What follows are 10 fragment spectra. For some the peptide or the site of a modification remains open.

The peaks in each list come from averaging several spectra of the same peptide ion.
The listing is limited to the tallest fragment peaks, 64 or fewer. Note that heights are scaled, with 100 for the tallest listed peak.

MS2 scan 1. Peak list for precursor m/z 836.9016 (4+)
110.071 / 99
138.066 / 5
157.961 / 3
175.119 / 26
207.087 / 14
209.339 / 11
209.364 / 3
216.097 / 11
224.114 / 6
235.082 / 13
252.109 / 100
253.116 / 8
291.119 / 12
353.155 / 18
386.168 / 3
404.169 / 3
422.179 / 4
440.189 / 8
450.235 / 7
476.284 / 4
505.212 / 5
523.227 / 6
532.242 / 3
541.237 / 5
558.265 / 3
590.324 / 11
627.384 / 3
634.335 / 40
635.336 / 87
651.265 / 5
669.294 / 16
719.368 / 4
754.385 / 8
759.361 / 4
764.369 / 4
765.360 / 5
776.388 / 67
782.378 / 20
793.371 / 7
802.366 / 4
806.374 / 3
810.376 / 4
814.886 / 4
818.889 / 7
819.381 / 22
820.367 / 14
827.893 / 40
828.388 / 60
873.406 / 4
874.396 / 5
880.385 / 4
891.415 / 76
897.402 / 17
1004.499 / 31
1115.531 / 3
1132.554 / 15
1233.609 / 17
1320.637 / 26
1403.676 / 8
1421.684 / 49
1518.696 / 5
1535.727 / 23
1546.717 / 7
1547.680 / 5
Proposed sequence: HNTSTQLN(deam)GENSTLRINSLAMPVKNEVC(cam)DT
P(correct): 90%
Calculated mass: 3343.5773 Da; Bonds covered: 8 of 29; Protein: Iron-sulfur cluster assembly protein SufD (sufD, P77689); Organism: Escherichia coli
Marked peaks: Imm-H at 110.071 | a2 at 224.114 | b2-NH3 at 235.082 | b2 at 252.109 | b2+i at 253.116 | b3 at 353.155 | b4-H2O at 422.179 | b4 at 440.189 | b5-H2O at 523.227 | b5 at 541.237 | b6 at 669.294 | a7 at 754.385 | b7-H2O at 764.369 | b7-NH3 at 765.360 | b7 at 782.378 | b15-H2O^2 at 818.889 | b15-NH3^2 at 819.381 | b15^2 at 827.893 | b15^2+i at 828.388 | b8-NH3 at 880.385 | b8 at 897.402 | p^3 at 1115.531

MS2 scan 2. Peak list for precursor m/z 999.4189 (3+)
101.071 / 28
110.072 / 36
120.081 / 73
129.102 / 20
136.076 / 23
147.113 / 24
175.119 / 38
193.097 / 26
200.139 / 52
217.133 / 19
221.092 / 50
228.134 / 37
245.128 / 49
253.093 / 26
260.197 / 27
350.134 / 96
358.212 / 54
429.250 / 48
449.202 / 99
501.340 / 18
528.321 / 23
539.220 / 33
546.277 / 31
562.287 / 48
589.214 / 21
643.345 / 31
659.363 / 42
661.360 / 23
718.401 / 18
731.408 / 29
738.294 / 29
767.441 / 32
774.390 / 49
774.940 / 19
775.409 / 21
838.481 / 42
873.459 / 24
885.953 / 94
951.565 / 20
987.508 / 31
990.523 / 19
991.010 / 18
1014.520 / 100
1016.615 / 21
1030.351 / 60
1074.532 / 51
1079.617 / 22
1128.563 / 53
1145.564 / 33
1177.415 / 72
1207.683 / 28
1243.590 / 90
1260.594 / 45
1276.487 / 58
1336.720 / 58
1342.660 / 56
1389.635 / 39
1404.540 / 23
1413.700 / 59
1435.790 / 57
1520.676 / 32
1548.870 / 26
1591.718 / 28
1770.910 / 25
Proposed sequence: HDGSAATC(cam)DDFVQ(deam)AMEDASNVDLSHFR
P(correct): 98%
Calculated mass: 2995.2349 Da; Bonds covered: 17 of 26; Protein: Aminopeptidase N (pepN, P04825); Organism: Escherichia coli
Marked peaks: Imm-H at 110.072 | Imm-F at 120.081 | y1 at 175.119 | b2 at 253.093 | b6 at 539.220 | y4 at 546.277 | b11^2 at 589.214 | y5 at 659.363 | y6 at 774.390 | y7 at 873.459 | y8 at 987.508 | b10 at 1030.351 | y9 at 1074.532 | y10 at 1145.564 | b11 at 1177.415 | y11 at 1260.594 | b12 at 1276.487 | y12 at 1389.635 | y13 at 1520.676 | y14 at 1591.718

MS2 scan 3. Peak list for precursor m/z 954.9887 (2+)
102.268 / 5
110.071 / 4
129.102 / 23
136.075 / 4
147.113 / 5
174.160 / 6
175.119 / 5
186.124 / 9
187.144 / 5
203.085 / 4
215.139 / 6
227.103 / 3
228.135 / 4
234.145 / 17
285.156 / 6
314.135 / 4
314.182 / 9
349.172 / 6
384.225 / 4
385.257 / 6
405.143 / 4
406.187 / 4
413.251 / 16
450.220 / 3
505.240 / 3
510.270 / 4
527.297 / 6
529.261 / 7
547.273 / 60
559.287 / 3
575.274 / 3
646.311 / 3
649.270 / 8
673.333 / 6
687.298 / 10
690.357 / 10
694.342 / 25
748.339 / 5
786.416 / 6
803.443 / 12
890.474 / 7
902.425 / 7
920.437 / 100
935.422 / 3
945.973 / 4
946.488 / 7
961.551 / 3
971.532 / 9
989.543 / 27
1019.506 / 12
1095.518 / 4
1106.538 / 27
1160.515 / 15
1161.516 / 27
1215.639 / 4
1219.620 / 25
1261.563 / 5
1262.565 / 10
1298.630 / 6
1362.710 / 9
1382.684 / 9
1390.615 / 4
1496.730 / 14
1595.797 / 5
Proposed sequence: GKGAVNYLSVPEFPTDSK
P(correct): 99%
Calculated mass: 1907.9629 Da; Bonds covered: 14 of 17; Protein: Hydrogenase-2 large chain (hybC, P0ACE0); Organism: Escherichia coli
Marked peaks: y1-H2O at 129.102 | Imm-Y at 136.075 | y1 at 147.113 | b2 at 186.124 | internal-PE at 227.103 | internal-GAV at 228.135 | y2 at 234.145 | internal-AVN at 285.156 | internal-PTD at 314.135 | b4 at 314.182 | y3 at 349.172 | a5 at 385.257 | b5 at 413.251 | y4 at 450.220 | b6 at 527.297 | y5-H2O at 529.261 | y5 at 547.273 | b7-NH3 at 673.333 | internal-PEFPTD at 687.298 | b7 at 690.357 | y6 at 694.342 | b8-NH3 at 786.416 | b8 at 803.443 | b9 at 890.474 | y8-H2O at 902.425 | y8 at 920.437 | a10 at 961.551 | b10-H2O at 971.532 | b10 at 989.543 | y9 at 1019.506 | y10 at 1106.538 | b12 at 1215.639 | y11 at 1219.620 | b13 at 1362.710 | y12 at 1382.684 | y13 at 1496.730 | y14 at 1595.797

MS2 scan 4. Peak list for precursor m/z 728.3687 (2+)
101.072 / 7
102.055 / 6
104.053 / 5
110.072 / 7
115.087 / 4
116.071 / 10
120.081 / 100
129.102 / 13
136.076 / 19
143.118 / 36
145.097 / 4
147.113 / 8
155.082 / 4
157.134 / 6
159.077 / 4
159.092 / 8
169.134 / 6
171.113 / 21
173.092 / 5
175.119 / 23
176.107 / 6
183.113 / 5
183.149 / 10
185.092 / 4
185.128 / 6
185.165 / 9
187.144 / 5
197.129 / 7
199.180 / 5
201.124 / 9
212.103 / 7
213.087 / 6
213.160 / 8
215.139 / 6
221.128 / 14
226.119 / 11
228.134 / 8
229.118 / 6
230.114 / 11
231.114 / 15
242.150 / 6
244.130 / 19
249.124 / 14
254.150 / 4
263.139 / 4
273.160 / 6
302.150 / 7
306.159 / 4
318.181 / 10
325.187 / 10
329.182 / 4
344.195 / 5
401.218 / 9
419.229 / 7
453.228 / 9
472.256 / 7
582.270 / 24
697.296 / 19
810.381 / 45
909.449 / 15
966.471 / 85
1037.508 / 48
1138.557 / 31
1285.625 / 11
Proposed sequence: GIFTAGVLDEFMR
P(correct): 99%
Calculated mass: 1454.7228 Da; Bonds covered: 11 of 12; Protein: Uncharacterized protein YjjU (yjjU, P39407); Organism: Escherichia coli
Marked peaks: Imm-E at 102.055 | Imm-M at 104.053 | Imm-F at 120.081 | a2 at 143.118 | internal-TA-CO at 145.097 | internal-TA-H2O at 155.082 | b2 at 171.113 | internal-TA at 173.092 | y1 at 175.119 | internal-VL-CO at 185.165 | internal-LD-CO at 201.124 | internal-TAG-H2O at 212.103 | internal-VL at 213.160 | internal-FT-CO at 221.128 | internal-AGV at 228.134 | internal-LD at 229.118 | internal-TAG at 230.114 | internal-FT-H2O at 231.114 | internal-FT at 249.124 | y2 at 306.159 | b3 at 318.181 | internal-TAGV at 329.182 | b4-H2O at 401.218 | b4 at 419.229 | y3 at 453.228 | b5-H2O at 472.256 | y4 at 582.270 | y5 at 697.296 | y6 at 810.381 | y7 at 909.449 | y8 at 966.471 | y9 at 1037.508 | y10 at 1138.557 | y11 at 1285.625

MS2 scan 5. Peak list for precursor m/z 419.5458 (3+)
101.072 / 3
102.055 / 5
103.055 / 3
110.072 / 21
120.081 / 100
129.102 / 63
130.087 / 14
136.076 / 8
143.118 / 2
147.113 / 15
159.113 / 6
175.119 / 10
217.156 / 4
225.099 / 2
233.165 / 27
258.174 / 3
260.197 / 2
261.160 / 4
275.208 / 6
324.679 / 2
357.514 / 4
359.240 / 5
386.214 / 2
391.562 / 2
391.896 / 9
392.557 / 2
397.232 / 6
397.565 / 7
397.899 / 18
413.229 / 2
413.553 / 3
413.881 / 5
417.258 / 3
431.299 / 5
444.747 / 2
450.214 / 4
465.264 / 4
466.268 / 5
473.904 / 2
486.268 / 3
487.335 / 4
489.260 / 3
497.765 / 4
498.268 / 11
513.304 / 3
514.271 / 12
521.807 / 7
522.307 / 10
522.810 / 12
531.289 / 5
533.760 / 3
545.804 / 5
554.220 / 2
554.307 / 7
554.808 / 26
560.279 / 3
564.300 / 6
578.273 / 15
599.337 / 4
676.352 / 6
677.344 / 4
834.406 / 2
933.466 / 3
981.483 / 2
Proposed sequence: HSVDDSEKALR
P(correct): 90%
Calculated mass: 1255.6157 Da; Bonds covered: 7 of 10
Marked peaks: Imm-E at 102.055 | Imm-H at 110.072 | y1 at 175.119 | b2 at 225.099 | y3 at 359.240 | y4 at 487.335 | b5 at 554.220 | y10^2 at 560.279 | y8 at 933.466

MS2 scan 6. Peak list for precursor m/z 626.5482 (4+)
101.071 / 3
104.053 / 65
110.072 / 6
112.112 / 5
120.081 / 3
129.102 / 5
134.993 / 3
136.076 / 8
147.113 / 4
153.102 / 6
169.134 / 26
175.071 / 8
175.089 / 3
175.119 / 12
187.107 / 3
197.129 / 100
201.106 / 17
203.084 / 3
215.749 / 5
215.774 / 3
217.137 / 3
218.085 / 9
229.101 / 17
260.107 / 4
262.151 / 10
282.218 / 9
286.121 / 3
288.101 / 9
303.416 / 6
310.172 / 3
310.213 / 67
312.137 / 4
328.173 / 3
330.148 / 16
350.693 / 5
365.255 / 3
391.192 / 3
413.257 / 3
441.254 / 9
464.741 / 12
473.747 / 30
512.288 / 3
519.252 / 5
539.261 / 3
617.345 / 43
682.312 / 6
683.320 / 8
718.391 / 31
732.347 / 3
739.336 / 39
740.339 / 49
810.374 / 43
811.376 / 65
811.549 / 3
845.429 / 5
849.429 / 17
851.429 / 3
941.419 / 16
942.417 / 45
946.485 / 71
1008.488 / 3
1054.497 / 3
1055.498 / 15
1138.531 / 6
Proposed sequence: GWFLN(deam)EPN(deam)YRLGLMAGYQESR
P(correct): 90%
Calculated mass: 2502.1638 Da; Bonds covered: 8 of 20
Marked peaks: Imm-Q at 101.071 | Imm-M at 104.053 | Imm-F at 120.081 | Imm-Y at 136.076 | y1 at 175.119 | internal-MAG at 260.107 | y2 at 262.151 | y4 at 519.252 | y5 at 682.312 | y6 at 739.336 | y7 at 810.374 | y8 at 941.419 | y9 at 1054.497

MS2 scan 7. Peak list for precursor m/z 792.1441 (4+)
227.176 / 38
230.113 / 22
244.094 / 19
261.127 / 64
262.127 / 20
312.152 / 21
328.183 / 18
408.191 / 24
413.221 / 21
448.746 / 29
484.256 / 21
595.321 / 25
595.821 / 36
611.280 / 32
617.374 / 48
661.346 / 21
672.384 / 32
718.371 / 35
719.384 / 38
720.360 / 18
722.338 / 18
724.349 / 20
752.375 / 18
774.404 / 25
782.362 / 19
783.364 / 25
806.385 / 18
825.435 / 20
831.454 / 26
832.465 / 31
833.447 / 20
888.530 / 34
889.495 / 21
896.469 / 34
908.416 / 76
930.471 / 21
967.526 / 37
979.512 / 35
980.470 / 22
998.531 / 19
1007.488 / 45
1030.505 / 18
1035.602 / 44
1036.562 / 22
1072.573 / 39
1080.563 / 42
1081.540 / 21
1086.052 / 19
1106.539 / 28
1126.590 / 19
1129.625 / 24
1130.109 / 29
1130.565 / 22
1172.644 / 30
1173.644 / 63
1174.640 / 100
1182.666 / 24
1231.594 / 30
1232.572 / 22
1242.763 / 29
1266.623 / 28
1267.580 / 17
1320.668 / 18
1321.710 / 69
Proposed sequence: HEVGLDAGEVVIGSDIETLSDDELANLAQR
P(correct): 60%
Alternative assignments: none of these (40%)
Marked peaks: y6-NH3^2 at 328.183 | y8-H2O^2 at 448.746 | y6 at 672.384 | b7 at 722.338 | y8-H2O at 896.469 | b9 at 908.416 | b10 at 1007.488 | y19^2 at 1030.505 | b11 at 1106.539 | y10-H2O at 1126.590 | y11 at 1231.594

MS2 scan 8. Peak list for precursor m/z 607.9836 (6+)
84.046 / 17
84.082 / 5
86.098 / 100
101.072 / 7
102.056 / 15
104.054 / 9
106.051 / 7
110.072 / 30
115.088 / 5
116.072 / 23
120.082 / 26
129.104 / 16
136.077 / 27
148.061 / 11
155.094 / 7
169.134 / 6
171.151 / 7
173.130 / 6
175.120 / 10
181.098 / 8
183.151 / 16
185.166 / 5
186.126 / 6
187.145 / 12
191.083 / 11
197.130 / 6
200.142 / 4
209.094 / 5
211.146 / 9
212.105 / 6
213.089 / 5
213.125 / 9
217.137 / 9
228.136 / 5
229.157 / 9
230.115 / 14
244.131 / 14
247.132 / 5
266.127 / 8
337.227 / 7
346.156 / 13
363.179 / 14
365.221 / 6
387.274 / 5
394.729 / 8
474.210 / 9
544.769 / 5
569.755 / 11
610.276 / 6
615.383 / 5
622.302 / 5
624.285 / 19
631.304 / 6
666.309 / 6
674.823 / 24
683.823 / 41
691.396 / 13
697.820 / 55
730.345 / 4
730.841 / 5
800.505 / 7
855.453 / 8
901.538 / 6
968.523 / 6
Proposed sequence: GNYHSVSITIN(deam)ATHIEQVETLYEELGKIDIVR
P(correct): 30%
Alternative assignments: GN(deam)YHSVSITINATHIEQVETLYEELGKIDIVR (30%); none of these (40%)
Marked peaks (best match): Imm-E-H2O at 84.046 | Imm-K-NH3 at 84.082 | Imm-L/I at 86.098 | Imm-Q at 101.072 | Imm-E at 102.056 | Imm-H at 110.072 | Imm-Y at 136.077 | y1 at 175.120 | y3 at 387.274 | y5 at 615.383 | y7 at 800.505

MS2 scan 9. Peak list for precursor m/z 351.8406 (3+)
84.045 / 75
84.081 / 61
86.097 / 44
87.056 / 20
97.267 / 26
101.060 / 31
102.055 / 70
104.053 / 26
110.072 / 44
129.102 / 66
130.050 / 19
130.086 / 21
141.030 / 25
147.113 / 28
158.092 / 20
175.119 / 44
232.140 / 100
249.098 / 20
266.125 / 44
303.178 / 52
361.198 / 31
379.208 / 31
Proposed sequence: HQLENEAGR
P(correct): 99%
Calculated mass: 1052.4999 Da; Bonds covered: 5 of 8; Protein: Trehalose-6-phosphate synthase (otsA, P31677); Organism: Escherichia coli
Marked peaks: Imm-E-H2O at 84.045 | Imm-L/I at 86.097 | Imm-N at 87.056 | Imm-E at 102.055 | Imm-H at 110.072 | y1-NH3 at 158.092 | y1 at 175.119 | y2 at 232.140 | b2-NH3 at 249.098 | b2 at 266.125 | y3 at 303.178 | b3-H2O at 361.198 | b3 at 379.208

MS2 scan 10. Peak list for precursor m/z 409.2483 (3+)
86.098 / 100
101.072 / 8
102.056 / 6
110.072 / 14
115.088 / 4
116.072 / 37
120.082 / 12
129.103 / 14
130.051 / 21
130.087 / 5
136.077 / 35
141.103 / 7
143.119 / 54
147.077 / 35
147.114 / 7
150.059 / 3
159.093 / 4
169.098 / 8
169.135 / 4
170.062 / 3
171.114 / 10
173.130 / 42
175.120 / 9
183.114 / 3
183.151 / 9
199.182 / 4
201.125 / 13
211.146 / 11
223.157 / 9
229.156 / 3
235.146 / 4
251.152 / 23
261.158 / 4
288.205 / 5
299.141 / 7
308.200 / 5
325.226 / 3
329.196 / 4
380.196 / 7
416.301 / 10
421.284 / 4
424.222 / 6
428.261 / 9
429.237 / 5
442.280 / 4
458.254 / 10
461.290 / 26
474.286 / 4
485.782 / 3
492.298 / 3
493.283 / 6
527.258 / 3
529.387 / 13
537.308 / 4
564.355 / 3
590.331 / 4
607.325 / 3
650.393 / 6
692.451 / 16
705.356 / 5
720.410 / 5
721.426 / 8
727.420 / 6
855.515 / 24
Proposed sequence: GLTVYYLLRK
P(correct): 99%
Calculated mass: 1224.7230 Da; Bonds covered: 6 of 9; Protein: Quinone oxidoreductase 1 (qorA, P28304); Organism: Escherichia coli
Marked peaks: Imm-L/I at 86.098 | y1-H2O at 129.103 | y1-NH3 at 130.087 | Imm-Y at 136.077 | a2 at 143.119 | y1 at 147.114 | b2 at 171.114 | y3 at 416.301 | y6^2 at 428.261 | internal-TVYY at 527.258 | y4 at 529.387 | y5 at 692.451 | y6 at 855.515

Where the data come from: The sample was prepared from Escherichia coli. Spectra were acquired by HCD fragmentation.